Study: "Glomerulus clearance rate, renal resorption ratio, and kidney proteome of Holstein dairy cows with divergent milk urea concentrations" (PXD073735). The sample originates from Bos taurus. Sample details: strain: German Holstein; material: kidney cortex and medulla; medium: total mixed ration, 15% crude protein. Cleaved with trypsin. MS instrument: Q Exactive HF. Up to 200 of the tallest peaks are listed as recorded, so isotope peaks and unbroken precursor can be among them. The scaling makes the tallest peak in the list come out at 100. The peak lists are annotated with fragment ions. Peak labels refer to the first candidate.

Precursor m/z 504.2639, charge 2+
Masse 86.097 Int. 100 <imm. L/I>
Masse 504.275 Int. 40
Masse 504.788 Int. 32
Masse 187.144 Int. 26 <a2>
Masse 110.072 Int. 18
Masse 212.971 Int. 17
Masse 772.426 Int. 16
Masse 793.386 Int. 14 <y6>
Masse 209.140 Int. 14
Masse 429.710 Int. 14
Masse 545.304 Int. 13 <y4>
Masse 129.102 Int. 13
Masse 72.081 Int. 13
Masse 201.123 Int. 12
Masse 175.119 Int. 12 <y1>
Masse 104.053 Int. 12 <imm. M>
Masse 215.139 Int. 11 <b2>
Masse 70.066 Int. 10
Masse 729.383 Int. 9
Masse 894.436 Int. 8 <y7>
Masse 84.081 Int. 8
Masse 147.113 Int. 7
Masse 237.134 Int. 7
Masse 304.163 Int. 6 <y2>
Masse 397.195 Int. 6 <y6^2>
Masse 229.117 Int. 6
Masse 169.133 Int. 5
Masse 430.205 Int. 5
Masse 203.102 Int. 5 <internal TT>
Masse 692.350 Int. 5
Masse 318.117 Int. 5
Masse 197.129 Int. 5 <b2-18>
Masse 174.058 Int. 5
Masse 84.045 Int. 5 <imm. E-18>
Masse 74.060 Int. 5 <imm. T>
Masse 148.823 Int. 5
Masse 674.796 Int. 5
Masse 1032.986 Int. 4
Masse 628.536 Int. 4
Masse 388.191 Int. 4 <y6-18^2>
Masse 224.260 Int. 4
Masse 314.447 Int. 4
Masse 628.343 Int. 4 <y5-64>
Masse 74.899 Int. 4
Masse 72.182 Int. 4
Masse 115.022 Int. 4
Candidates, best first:
- ITTM[Oxidation]QLER, probability 99%
Modified residues: oxidation on M4
Calculated mass: 1006.5117 Da
Mass error: +1.5 ppm
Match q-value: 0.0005
Protein match: Eukaryotic translation initiation factor 3 subunit A (EIF3A, A0AAA9S6A7)
Residues: 733-740
Observed mass: 1006.513 Da